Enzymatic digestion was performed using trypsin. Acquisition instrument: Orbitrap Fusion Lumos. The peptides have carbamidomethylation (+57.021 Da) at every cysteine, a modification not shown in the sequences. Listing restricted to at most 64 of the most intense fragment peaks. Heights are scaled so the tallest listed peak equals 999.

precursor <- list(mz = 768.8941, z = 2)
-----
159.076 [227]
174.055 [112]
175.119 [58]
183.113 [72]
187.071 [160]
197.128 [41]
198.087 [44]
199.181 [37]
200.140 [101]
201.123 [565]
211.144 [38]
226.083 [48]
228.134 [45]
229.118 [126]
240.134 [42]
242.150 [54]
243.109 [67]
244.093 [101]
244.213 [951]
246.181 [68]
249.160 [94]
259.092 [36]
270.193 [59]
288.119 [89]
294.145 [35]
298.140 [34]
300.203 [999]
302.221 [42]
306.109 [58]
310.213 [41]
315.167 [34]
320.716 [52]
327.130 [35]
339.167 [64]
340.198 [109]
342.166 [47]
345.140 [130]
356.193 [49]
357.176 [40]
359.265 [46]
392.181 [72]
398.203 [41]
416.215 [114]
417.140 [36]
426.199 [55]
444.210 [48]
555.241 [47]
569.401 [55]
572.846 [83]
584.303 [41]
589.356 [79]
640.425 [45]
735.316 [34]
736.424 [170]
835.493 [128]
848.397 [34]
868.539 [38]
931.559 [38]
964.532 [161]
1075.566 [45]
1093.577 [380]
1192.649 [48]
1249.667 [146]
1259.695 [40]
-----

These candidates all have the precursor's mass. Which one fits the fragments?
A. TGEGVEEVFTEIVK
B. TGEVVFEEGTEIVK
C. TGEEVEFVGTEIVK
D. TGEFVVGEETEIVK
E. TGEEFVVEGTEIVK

A

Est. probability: 99%
Identified fragments: 159.08 b(2) | 226.08 internal GEG-H2O | 244.09 internal GEG | 246.18 y(2) | 288.12 b(3) | 327.13 b(4)-H2O | 345.14 b(4) | 359.27 y(3) | 416.22 a(5) | 426.20 b(5)-H2O | 444.21 b(5) | 555.24 b(6)-H2O | 589.36 y(5) | 736.42 y(6) | 835.49 y(7) | 964.53 y(8) | 1075.57 y(9)-H2O | 1093.58 y(9) | 1192.65 y(10) | 1249.67 y(11)